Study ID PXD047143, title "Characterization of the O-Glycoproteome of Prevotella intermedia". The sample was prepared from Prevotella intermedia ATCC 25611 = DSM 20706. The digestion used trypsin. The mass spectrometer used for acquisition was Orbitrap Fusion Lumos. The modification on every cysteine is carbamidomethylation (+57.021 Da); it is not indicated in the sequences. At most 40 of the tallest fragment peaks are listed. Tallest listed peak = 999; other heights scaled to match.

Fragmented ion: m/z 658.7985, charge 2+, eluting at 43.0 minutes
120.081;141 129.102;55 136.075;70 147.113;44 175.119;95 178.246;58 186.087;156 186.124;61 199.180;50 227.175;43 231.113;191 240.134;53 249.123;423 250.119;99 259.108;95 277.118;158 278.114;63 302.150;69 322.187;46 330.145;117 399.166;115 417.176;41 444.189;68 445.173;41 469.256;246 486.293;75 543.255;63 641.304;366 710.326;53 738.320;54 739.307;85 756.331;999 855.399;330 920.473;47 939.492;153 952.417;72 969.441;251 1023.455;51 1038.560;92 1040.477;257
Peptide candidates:
1. EFANVN(deam)GDFFR [0.99]
Calculated mass: 1315.5833 Da
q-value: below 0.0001
Precursor neutral mass: 1315.582 Da
Peak identities: 120.081 imm. F, 175.119 y1, 186.087 AN internal, 249.123 a2, 259.108 b2-H2O, 277.118 b2, 322.187 y2, 330.145 b3-H2O, 444.189 b4-H2O, 445.173 b4-NH3, 469.256 y3, 543.255 b5-H2O, 641.304 y5, 738.320 y6-H2O, 739.307 y6-NH3, 756.331 y6, 855.399 y7, 952.417 y8-NH3, 969.441 y8, 1023.455 y9-NH3, 1040.477 y9